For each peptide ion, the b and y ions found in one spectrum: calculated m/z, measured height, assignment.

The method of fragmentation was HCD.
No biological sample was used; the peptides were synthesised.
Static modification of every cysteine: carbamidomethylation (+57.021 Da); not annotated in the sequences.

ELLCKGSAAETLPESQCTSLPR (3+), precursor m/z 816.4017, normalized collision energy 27
(175.119,3) [y1] | (243.134,9) [b2] | (272.172,24) [y2]
(356.218,3) [b3] | (367.187,1) [y6^2] | (385.256,4) [y3]
(430.221,1) [b8^2] | (465.739,2) [b9^2] | (472.288,5) [y4]
(474.732,2) [y8^2] | (530.261,7) [b10^2] | (539.253,1) [y9^2]
(573.336,6) [y5] | (580.784,12) [b11^2] | (587.780,85) [y10^2]
(644.322,8) [y11^2] | (701.365,1) [b6] | (733.366,10) [y6]
(859.434,3) [b8] | (861.425,7) [y7] | (930.471,5) [b9]
(948.457,16) [y8] | (1046.494,1) [y19^2] | (1059.514,6) [b10]
(1077.499,7) [y9] | (1103.036,1) [y20^2] | (1160.562,10) [b11]
(1174.552,100) [y10] | (1273.646,16) [b12] | (1287.636,2) [y11]

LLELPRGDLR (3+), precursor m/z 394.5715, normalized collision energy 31
(175.119,11) [y1] | (227.175,7) [b2] | (288.203,100) [y2]
(308.680,1) [y5^2] | (357.206,8) [y6^2] | (413.748,19) [y7^2]
(460.251,2) [y4] | (478.270,69) [y8^2] | (534.812,56) [y9^2]

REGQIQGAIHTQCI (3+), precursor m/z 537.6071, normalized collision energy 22
(132.102,39) [y1] | (292.133,36) [y2] | (292.661,9) [b5^2]
(356.690,20) [b6^2] | (385.201,8) [b7^2] | (420.720,8) [b8^2]
(471.231,73) [b4] | (584.315,49) [b5] | (660.344,74) [b12^2]
(740.360,100) [b13^2] | (769.395,6) [b7] | (771.382,9) [y6]
(899.440,62) [y8]

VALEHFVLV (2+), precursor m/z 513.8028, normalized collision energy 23
(118.086,33) [y1] | (171.113,16) [b2] | (231.170,48) [y2]
(284.197,2) [b3] | (330.239,1) [y3] | (349.187,3) [b6^2]
(398.721,16) [b7^2] | (413.239,1) [b4] | (428.750,2) [y7^2]
(455.263,15) [b8^2] | (464.269,1) [y8^2] | (477.307,1) [y4]
(550.298,3) [b5] | (614.366,2) [y5] | (697.367,18) [b6]
(743.409,4) [y6] | (796.435,100) [b7] | (856.493,20) [y7]
(909.519,57) [b8] | (927.530,11) [y8]

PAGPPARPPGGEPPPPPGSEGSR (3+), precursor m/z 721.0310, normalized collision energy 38
(169.097,26) [b2] | (175.119,32) [y1] | (226.119,26) [b3]
(323.171,23) [b4] | (420.224,10) [b5] | (491.261,47) [b6]
(535.247,16) [y5] | (539.270,6) [y11^2] | (689.321,9) [y7]
(757.865,7) [y16^2] | (835.916,100) [y17^2] | (871.434,10) [y18^2]
(883.427,12) [y9] | (919.961,48) [y19^2] | (968.487,10) [y20^2]
(996.998,19) [y21^2] | (1032.516,14) [y22^2]

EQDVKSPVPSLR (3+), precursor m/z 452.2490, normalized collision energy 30
(175.119,6) [y1] | (236.648,20) [y4^2] | (258.108,1) [b2]
(288.203,2) [y2] | (334.708,1) [y6^2] | (373.135,1) [b3]
(375.235,9) [y3] | (392.695,2) [b7^2] | (442.272,2) [y8^2]
(472.288,100) [y4] | (549.319,1) [y10^2] | (571.356,2) [y5]
(668.409,6) [y6] | (687.331,2) [b6] | (755.441,5) [y7]
(784.384,1) [b7]

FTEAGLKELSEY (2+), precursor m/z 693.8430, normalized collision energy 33
(182.081,100) [y1] | (249.123,38) [b2] | (311.124,6) [y2]
(378.166,12) [b3] | (398.156,7) [y3] | (449.203,6) [b4]
(506.225,5) [b5] | (619.309,8) [b6] | (640.282,2) [y5]
(747.404,4) [b7] | (768.377,23) [y6] | (876.446,15) [b8]
(881.461,6) [y7] | (938.483,23) [y8] | (989.530,12) [b9]
(1009.520,19) [y9] | (1076.562,7) [b10] | (1138.563,11) [y10]
(1205.605,4) [b11] | (1239.610,3) [y11]

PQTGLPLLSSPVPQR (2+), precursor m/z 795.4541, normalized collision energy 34
(175.119,17) [y1] | (226.119,46) [b2] | (327.166,15) [b3]
(384.188,18) [b4] | (400.230,17) [y3] | (497.272,14) [b5]
(594.325,3) [b6] | (596.352,9) [y5] | (683.383,8) [y6]
(770.416,18) [y7] | (883.500,11) [y8] | (996.584,5) [y9]
(1093.636,100) [y10] | (1263.742,11) [y12] | (1364.790,22) [y13]
(1492.848,3) [y14]

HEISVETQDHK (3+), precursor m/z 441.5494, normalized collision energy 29
(142.589,1) [y2^2] | (147.113,8) [y1] | (200.103,1) [y3^2]
(234.116,3) [b4^2] | (264.132,3) [y4^2] | (267.109,45) [b2]
(284.172,50) [y2] | (314.656,25) [y5^2] | (348.172,2) [b6^2]
(379.177,8) [y6^2] | (380.193,36) [b3] | (398.695,4) [b7^2]
(399.199,21) [y3] | (428.712,4) [y7^2] | (467.225,100) [b4]
(472.228,5) [y8^2] | (527.257,25) [y4] | (528.770,4) [y9^2]
(566.293,53) [b5] | (588.768,4) [b10^2] | (593.291,3) [y10^2]
(628.305,89) [y5] | (695.336,30) [b6] | (757.348,47) [y6]
(796.384,2) [b7] | (856.416,5) [y7] | (943.448,6) [y8]
(1039.469,2) [b9]

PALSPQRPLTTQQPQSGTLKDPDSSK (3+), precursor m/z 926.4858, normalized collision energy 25
(147.113,6) [y1] | (169.097,24) [b2] | (234.145,7) [y2]
(282.181,18) [b3] | (321.177,19) [y3] | (369.213,21) [b4]
(524.269,2) [y10^2] | (533.257,100) [y5] | (567.786,3) [y11^2]
(581.833,5) [b11^2] | (594.325,25) [b6] | (645.862,13) [b12^2]
(648.284,12) [y6] | (680.341,73) [y13^2] | (709.891,53) [b13^2]
(744.370,4) [y14^2] | (750.426,6) [b7] | (758.418,3) [b14^2]
(776.378,7) [y7] | (808.400,6) [y15^2] | (822.447,9) [b15^2]
(858.924,5) [y16^2] | (865.963,7) [b16^2] | (889.463,6) [y8]
(894.474,10) [b17^2] | (909.447,12) [y17^2] | (944.997,4) [b18^2]
(990.510,5) [y9] | (1001.539,3) [b19^2] | (1014.516,5) [y19^2]
(1047.532,13) [y10] | (1061.610,4) [b10] | (1065.587,4) [b20^2]
(1123.100,64) [b21^2] | (1134.564,15) [y11] | (1162.658,4) [b11]
(1205.122,25) [y22^2] | (1229.140,9) [b23^2] | (1248.638,10) [y23^2]
(1290.716,12) [b12] | (1305.180,6) [y24^2] | (1359.675,40) [y13]
(1418.775,27) [b13]

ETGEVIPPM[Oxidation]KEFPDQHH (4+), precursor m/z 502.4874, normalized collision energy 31
(156.077,100) [y1] | (231.098,5) [b2] | (288.119,12) [b3]
(293.136,7) [y2] | (317.141,15) [y5^2] | (417.162,15) [b4]
(421.194,11) [y3] | (427.861,5) [y10^3] | (460.212,98) [y11^3]
(497.906,3) [y12^3] | (516.230,28) [b5] | (536.221,6) [y4]
(592.761,5) [y9^2] | (629.314,6) [b6] | (633.274,27) [y5]
(641.288,49) [y10^2] | (689.814,98) [y11^2] | (746.356,8) [y12^2]
(780.342,7) [y6] | (909.385,2) [y7] | (1037.480,4) [y8]